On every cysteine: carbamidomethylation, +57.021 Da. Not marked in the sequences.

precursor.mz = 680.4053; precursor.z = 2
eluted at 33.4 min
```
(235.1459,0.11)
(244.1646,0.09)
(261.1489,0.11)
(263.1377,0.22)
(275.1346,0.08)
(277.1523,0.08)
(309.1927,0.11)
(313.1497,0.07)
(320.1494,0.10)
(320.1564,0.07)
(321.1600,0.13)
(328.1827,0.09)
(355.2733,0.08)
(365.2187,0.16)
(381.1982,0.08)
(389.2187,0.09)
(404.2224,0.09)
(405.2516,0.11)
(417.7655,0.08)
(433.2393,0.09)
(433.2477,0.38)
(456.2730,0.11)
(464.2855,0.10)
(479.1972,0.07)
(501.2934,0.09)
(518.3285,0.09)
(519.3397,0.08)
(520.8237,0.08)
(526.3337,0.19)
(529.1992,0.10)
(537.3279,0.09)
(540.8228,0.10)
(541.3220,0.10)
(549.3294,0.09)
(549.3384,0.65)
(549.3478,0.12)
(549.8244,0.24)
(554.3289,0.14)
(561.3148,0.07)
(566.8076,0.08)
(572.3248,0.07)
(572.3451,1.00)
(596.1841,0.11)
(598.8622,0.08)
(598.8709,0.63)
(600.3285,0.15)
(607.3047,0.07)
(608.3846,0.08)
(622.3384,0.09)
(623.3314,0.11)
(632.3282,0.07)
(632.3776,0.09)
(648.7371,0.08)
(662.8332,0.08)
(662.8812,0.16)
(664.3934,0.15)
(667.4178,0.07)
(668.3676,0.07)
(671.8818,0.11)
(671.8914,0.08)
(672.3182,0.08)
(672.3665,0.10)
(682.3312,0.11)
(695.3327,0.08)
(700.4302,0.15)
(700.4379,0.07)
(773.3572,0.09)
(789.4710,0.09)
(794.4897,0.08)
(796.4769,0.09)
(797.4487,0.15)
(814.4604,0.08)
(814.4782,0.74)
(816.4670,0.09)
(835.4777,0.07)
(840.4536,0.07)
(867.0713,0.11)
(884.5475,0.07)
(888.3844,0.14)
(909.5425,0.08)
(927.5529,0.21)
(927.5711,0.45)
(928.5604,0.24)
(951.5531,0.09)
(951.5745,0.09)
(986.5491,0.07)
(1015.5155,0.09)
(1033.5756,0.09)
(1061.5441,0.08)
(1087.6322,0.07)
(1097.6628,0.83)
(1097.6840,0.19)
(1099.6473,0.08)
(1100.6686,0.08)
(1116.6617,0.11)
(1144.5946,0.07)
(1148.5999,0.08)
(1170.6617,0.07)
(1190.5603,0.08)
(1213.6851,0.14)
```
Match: YVGLINKPTLNK, probability 99%
Mods: none | Chemical formula: C63H106N16O17 | Monoisotopic mass: 1358.7922 Da | Precursor mass error: +2.8 ppm | Matched intensity: 46% | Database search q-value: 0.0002 | Organism: Candidatus Lokiarchaeum
Peak annotations:
235.15 a2
263.14 b2
320.16 b3
405.25 a4
433.25 b4
464.29 y8++
520.82 y9++
540.82 y10-NH3++
541.32 b10-H2O++
549.34 y10++
554.33 y5-H2O
572.35 y5
598.87 y11++
671.89 p-NH3++
700.44 y6
796.48 y7-H2O
797.45 y7-NH3
814.48 y7
909.54 y8-H2O
927.57 y8
986.55 b9
1097.66 y10
1099.65 b10
1213.69 b11

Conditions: Taxon: Candidatus Lokiarchaeum ossiferum. The sample: material: formaldehyde-crosslinked cell lysate; treatment: anti-Lokiactin antibody pull-down; extract: immunoprecipitation, on-bead digest. Proteins were cut into peptides with trypsin. Measurements were performed with timsTOF HT as the instrument.